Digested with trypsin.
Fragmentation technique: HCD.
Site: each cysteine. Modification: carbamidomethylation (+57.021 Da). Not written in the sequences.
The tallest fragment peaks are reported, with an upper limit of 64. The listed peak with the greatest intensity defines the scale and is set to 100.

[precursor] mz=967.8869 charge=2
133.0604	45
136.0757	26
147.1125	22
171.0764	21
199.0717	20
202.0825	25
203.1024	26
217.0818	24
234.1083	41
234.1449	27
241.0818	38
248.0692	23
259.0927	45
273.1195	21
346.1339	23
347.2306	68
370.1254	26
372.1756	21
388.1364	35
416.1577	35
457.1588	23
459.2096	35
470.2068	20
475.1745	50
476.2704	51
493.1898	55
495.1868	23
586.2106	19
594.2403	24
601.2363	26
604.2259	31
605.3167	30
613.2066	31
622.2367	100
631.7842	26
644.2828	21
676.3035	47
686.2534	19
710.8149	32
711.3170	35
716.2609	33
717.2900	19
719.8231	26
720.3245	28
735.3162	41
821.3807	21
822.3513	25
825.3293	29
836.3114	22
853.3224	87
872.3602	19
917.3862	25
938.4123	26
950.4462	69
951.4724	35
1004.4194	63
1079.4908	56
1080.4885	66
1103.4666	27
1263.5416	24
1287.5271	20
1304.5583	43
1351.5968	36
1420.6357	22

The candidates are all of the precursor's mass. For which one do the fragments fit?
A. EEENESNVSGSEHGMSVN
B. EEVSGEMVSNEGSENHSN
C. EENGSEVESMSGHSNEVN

It's A: EEENESNVSGSEHGMSVN. b and y ions matched in the spectrum: 9 for A, 3 for B and 2 for C.

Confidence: confident
Fragment annotation:
1004.4194 y10
259.0927 b2
133.0604 y1
1304.5583 y13
241.0818 b2-H2O
388.1364 b3
613.2066 b5-H2O
1103.4666 y11
370.1254 b3-H2O
917.3862 y9
644.2828 y6
1287.5271 y13-NH3
717.2900 y14(2+)